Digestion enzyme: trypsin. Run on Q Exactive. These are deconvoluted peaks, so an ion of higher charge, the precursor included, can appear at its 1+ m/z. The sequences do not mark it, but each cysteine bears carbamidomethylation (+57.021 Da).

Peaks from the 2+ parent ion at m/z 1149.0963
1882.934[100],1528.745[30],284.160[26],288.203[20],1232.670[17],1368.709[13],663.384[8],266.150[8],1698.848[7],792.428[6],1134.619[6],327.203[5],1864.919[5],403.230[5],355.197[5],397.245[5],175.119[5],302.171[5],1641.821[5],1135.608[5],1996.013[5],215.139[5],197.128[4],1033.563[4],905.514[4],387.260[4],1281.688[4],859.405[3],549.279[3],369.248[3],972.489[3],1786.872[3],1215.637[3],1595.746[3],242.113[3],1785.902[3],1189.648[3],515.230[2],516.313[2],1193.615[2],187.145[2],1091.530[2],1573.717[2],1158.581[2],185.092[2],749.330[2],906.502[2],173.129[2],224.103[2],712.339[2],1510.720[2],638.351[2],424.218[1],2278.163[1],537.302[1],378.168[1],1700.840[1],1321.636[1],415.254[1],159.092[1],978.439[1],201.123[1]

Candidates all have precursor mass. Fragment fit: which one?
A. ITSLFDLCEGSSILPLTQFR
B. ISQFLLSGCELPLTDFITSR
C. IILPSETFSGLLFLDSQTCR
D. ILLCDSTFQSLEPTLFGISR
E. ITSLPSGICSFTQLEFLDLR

Final answer: E, ITSLPSGICSFTQLEFLDLR. Series b and y, matched ions: 6 for A, 3 for B, 1 for C, 1 for D and 20 for E.

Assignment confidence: firm
Annotation: 175.12 y1; 288.20 y2; 403.23 y3; 516.31 y4; 663.38 y5; 792.43 y6; 905.51 y7; 1033.56 y8; 1134.62 y9; 1281.69 y10; 1368.71 y11; 1528.75 y12; 1641.82 y13; 1698.85 y14; 1785.90 y15; 1882.93 y16; 1996.01 y17; 215.14 b2; 302.17 b3; 415.25 b4; 1510.72 y12-18; 1864.92 y16-18; 197.13 b2-18; 284.16 b3-18; 397.25 b4-18; 638.35 b7-18; 187.15 a2; 387.26 a4; 173.13 SL-28 internal; 185.09 PS internal; 201.12 SL internal; 224.10 PSG-18 internal; 242.11 PSG internal; 355.20 LPSG internal; 515.23 PSGIC internal